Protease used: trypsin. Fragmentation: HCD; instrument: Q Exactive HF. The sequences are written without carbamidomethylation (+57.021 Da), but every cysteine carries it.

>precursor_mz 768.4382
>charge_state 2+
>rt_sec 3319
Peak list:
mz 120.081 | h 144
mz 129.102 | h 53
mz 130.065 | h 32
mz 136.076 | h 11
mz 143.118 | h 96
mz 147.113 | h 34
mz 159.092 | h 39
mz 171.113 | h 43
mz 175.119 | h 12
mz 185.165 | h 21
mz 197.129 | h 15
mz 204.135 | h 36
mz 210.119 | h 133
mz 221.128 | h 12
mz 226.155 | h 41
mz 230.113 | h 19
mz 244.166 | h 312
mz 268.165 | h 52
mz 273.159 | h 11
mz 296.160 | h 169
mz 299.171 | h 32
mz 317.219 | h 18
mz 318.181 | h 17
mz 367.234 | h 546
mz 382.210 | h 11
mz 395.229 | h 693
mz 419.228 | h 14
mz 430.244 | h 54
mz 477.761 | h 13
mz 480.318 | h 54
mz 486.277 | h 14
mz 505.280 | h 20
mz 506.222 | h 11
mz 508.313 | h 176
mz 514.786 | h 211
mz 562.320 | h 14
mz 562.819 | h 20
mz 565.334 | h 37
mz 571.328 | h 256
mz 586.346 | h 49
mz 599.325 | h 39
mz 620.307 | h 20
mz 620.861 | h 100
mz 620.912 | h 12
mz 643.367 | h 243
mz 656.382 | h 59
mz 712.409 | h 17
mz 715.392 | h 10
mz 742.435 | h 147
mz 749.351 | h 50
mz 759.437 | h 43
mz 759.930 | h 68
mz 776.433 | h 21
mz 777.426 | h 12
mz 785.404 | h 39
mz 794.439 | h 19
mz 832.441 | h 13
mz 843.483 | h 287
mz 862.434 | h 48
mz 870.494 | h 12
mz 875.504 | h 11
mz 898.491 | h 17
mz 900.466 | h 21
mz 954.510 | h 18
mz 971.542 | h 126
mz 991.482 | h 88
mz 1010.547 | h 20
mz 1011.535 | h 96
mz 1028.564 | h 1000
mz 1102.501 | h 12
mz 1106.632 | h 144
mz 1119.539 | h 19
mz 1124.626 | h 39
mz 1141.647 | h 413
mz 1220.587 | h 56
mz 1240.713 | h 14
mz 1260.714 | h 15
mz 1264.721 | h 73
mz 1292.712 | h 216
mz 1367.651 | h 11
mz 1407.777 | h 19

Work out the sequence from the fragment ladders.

Converting the precursor at m/z 768.4382 (2+) to neutral mass gives 1534.862 Da.

Take water plus a proton (19.018) as the start and read the y series from the C-terminus:
y1 147.113: +128.095 = K
y2 244.166: +97.053 = P
y3 430.244: +186.078 = W
y4 586.346: +156.102 = R
y5 643.367: +57.021 = G
y6 742.435: +99.068 = V
y7 843.483: +101.048 = T
y8 971.542: +128.059 = Q
y9 1028.564: +57.022 = G
y10 1141.647: +113.083 = L/I
y11 1240.713: +99.066 = V
From the end of the y ladder to the whole peptide (MH+): 295.16 = residues left unassigned

From a start of one proton (1.007), the b ions read from the N-terminal end:
b? 296.160: +295.153 = residues left unassigned
b? 395.229: +99.069 = V
b? 508.313: +113.084 = L/I
b? 565.334: +57.021 = G
b? 794.439: +229.105 = a gap that may be Q + T (this step gives no order)
b? 1106.632: +312.193 = perhaps R + R
b? 1292.712: +186.080 = W
Going from the last b ion to the whole peptide (MH+ minus water): 225.15 = a gap that may be K + P (this step gives no order)

What the steps support is (295.153 Da)VLGQTVGRWPK; they leave the rest open. Each L may be isoleucine.

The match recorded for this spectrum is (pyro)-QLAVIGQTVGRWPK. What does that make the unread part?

295.153: (pyro)-QLA, 295.153 by calculation
Whole peptide: calculated 1534.862 Da, measured 1534.862.

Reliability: near certain, 99%
Assigned peaks: 147.113 y1, 244.166 y2, 430.244 y3, 586.346 y4, 643.367 y5, 742.435 y6, 843.483 y7, 971.542 y8, 486.277 y8(2+), 1028.564 y9, 514.786 y9(2+), 1141.647 y10, 571.328 y10(2+), 1240.713 y11, 620.861 y11(2+), 656.382 y12(2+), 296.160 b3, 395.229 b4, 508.313 b5, 565.334 b6, 794.439 b8, 1106.632 b11, 1292.712 b12, 129.102 y1-H2O, 226.155 y2-H2O, 954.510 y8-NH3, 477.761 y8-NH3(2+), 1010.547 y9-H2O, 1011.535 y9-NH3, 1124.626 y10-NH3, 562.320 y10-H2O(2+), 562.819 y10-NH3(2+), 776.433 b8-H2O, 875.504 b9-H2O, 197.129 a2, 268.165 a3, 367.234 a4, 480.318 a5, 1264.721 a12, 759.437 precursor-H2O(2+), 759.930 precursor-NH3(2+), 230.113 QT internal, 299.171 IGQ internal, 159.092 imm W
Probable co-eluting peptide: GLFTQELEDGMLGK (2+, m/z 769.38): 171.113 b2, 204.135 y2, 317.219 y3, 318.181 b3, 419.228 b4, 505.280 y5, 620.307 y6, 749.351 y7, 862.434 y8, 991.482 y9, 1119.539 y10, 1220.587 y11, 1367.651 y12